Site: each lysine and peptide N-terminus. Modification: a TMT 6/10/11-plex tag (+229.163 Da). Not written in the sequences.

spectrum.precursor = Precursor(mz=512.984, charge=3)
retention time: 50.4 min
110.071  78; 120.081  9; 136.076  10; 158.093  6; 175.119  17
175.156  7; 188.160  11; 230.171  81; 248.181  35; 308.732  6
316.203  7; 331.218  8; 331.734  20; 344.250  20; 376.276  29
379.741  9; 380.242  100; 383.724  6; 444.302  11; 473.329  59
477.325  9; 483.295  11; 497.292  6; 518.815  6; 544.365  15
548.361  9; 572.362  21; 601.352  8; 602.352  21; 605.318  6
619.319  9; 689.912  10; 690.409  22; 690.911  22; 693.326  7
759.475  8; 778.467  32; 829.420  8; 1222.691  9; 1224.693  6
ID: GKN(deam)SFAPK
Est. probability: 95%
Alternatives: nothing close
Modified residues: deamidation on N3; Monoisotopic mass: 1535.9280 Da; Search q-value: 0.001; Protein match: Disks large-associated protein 5 (DLGAP5, Q15398); Residues whose order the peaks leave open: G1-N3, S4-F5
Peak assignments: 120.081 is F immonium | 230.171 is whole tag | 376.276 is y1 | 380.242 is b3(2+) | 473.329 is y2 | 497.292 is b5(2+) | 544.365 is y3 | 759.475 is b3 | 778.467 is y5

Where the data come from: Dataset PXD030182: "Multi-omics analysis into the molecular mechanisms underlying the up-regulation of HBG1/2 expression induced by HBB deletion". organism=Homo sapiens. The study asks how homozygous knockout of HBB in the human erythroid progenitor cell line HUDEP2 leads to up-regulation of HBG1/2 (fetal globin). Wild-type and HBB-knockout cells (three biological replicates each) were compared by ATAC-seq, RNA-seq, TMT-labelled proteomics and TiO2-enriched phosphoproteomics. For digestion, trypsin was used. Fragment spectra were generated by HCD and measured on LTQ Orbitrap.